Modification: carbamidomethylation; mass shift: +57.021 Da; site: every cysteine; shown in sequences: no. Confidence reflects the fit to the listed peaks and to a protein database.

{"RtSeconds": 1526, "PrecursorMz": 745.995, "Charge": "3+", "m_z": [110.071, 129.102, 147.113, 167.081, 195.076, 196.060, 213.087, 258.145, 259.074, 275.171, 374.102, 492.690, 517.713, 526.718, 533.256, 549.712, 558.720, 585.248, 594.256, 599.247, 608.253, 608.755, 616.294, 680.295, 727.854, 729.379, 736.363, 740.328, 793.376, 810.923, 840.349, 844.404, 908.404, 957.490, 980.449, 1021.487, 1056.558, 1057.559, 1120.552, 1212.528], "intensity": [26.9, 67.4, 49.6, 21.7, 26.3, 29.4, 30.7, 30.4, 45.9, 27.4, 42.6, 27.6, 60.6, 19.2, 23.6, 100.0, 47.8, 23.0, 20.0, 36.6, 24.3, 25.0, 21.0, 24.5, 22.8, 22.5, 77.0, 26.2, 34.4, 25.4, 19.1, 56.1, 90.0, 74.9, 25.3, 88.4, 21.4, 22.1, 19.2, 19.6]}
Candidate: EM[Oxidation]DEKTDHNVIDIM[Oxidation]EEQK
Confidence in the match: firm, 99%
Chemical formula: C90H146N24O38S2
Calculated monoisotopic mass: 2234.9671 Da
Backbone bonds with an ion: 9 of 17
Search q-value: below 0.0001
Source protein: CTP synthase (pyrG, A0A2A6EDT4)
Location: 406-423
Order not fixed by the main ion series: E1-M2, D3-N9
Fragment assignments: immonium H 110.071, y1-H2O 129.102, y1 147.113, b2-CH4SO 213.087, y2-NH3 258.145, b2-H2O 259.074, y2 275.171, b3-H2O 374.102, b8-H2O 2+ 492.690, y4 533.256, b9-H2O 2+ 549.712, b9 2+ 558.720, b5-CH4SO 585.248, b10-H2O 2+ 599.247, b10 2+ 608.253, b10 2+ 13C 608.755, y5-CH4SO 616.294, y5 680.295, y6-CH4SO 729.379, precursor-NH3 3+ 740.328, y6 793.376, y7-CH4SO 844.404, y7 908.404, y8-CH4SO 957.490, y16 2+ 980.449, y8 1021.487, y9-CH4SO 1056.558, y9-CH4SO 13C 1057.559, y9 1120.552

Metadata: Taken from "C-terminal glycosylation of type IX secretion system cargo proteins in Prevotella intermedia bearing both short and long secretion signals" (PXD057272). Species sampled: Prevotella intermedia ATCC 25611 = DSM 20706. Experimental condition: strain: ATCC 25611; medium: brain-heart infusion and tryptic soy broth with hemin, vitamin K and cysteine; time: 24 h growth. Protein digestion was performed with trypsin. The instrument was Orbitrap Fusion Lumos.